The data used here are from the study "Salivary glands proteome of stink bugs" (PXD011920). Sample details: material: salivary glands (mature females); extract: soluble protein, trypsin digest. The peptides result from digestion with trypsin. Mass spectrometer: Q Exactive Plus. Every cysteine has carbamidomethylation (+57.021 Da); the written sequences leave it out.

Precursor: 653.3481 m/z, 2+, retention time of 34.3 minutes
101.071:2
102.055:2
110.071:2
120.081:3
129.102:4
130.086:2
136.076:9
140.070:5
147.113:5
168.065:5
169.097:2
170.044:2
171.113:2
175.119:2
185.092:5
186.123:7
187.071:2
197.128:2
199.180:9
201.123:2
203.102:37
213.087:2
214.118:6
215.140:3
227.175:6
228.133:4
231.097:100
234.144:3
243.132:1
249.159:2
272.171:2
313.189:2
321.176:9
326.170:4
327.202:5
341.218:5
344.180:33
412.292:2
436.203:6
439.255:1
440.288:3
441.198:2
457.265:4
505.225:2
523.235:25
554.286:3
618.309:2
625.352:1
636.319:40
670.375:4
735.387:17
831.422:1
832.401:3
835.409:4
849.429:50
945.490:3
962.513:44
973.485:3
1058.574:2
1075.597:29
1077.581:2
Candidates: none found
Observed mass: 1304.682 Da